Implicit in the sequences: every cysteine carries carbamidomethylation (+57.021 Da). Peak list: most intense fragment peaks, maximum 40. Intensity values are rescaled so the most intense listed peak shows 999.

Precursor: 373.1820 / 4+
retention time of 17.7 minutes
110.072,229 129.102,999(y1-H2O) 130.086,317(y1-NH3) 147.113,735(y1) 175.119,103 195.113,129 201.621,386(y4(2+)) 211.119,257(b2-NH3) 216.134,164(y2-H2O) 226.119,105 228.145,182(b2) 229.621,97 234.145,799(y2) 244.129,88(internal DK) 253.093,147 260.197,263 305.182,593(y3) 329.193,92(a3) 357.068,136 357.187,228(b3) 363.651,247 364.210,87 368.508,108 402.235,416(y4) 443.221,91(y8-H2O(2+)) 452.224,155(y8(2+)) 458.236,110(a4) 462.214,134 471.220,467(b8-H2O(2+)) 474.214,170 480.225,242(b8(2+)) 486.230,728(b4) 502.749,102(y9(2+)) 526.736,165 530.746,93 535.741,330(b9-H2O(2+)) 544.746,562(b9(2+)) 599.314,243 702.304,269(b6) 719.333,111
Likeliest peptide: AREETDKEEPASK - highly likely, 90%
Monoisotopic mass: 1488.7056 Da
Error: -4.5 ppm
Share of listed intensity explained: 76%
Protein's organism: Homo sapiens
Measured neutral mass: 1488.699 Da

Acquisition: Material from Homo sapiens was analysed. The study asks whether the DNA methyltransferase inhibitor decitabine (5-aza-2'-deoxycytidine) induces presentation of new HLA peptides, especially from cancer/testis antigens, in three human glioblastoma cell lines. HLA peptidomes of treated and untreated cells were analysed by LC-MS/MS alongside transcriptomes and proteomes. Sample conditions: material: glioblastoma cell line cells. Spectra were acquired by HCD fragmentation.